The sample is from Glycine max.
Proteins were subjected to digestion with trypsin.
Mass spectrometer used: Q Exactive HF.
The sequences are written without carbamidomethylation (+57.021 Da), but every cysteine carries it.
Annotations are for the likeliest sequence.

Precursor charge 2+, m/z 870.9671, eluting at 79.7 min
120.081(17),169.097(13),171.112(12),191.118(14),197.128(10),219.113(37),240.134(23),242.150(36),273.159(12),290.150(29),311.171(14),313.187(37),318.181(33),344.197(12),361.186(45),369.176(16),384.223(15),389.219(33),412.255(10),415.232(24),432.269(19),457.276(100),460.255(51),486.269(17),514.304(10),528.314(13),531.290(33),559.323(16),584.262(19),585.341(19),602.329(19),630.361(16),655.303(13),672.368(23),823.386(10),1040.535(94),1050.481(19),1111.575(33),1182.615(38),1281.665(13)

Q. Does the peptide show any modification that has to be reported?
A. No modifications to list.

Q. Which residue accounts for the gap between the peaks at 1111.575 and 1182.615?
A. With a residue mass of 71.037, alanine (A) matches the gap of 71.040.

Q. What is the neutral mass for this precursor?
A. 1739.920 Da; that is (m/z − 1.00728) times 2.

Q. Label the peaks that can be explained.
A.
y5	457.276
y6 +A	528.314
y7 +G	585.341
y8 +S	672.368
y12	1040.535
y13 +A	1111.575
y14 +A	1182.615
b2 +FA	219.113
b3 +V	318.181
b4 +A	389.219
b5 +A	460.255
b6 +V	559.323
b7 +A	630.361
a2	191.118
int AP	169.097
int AV	171.112
int AAP	240.134
int AVA	242.150
int AAPA	311.171
int AVAA	313.187
int PAAE	369.176
Imm-F	120.081

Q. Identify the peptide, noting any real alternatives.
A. FAVAAVAAPAAESGAPAAAK (firm)

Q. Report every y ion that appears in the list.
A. y5, y6, y7, y8, y12, y13 and y14.

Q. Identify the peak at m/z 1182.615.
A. The ion y14 gives the peak at m/z 1182.615; it corresponds to the last 14 residues (AAPAAESGAPAAAK), charge 1+.

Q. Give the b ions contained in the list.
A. b2, b3, b4, b5, b6 and b7.

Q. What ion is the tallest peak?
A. At m/z 457.276 the ion is y5, which denotes the last 5 residues (PAAAK), charge 1+.